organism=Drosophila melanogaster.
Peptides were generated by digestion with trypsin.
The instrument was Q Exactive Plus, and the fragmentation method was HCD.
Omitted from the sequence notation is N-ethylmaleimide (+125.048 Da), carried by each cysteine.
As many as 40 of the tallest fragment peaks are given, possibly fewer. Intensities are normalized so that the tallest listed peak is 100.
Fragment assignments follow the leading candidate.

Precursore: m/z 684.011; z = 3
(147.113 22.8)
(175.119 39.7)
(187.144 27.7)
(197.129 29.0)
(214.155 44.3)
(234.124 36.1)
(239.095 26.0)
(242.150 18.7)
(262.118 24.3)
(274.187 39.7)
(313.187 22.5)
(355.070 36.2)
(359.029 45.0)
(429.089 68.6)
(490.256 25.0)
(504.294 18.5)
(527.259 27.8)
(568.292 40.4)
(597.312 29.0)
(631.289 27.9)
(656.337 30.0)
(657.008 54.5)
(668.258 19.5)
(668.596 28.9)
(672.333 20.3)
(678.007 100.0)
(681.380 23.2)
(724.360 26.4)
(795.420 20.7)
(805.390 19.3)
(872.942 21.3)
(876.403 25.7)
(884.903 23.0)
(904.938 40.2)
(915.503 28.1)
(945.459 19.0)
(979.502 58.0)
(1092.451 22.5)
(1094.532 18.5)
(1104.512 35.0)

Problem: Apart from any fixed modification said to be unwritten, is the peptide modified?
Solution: Yes. What should be reported: oxidation on M15.

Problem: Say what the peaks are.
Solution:
- 175.119: y1
- 214.155: a2
- 242.150: b2
- 274.187: y2
- 313.187: b3
- 490.256: y8++
- 504.294: y4-CH4SO
- 527.259: b9-H2O++
- 568.292: y4
- 678.007: precursor-H2O+++
- 681.380: y5
- 795.420: y6
- 805.390: y13++
- 872.942: y15-CH4SO++
- 904.938: y15++
- 915.503: y8-CH4SO
- 979.502: y8
- 1094.532: y9

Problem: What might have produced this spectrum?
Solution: QLAQYHSKDPSNLFM(ox)VR
P(correct): 0.99

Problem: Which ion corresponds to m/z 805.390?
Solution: m/z 805.390: y13++, the last 13 residues (YHSKDPSNLFMVR), charge 2+.

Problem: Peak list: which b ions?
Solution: b2 and b3.

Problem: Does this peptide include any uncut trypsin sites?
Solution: 1, namely after K8.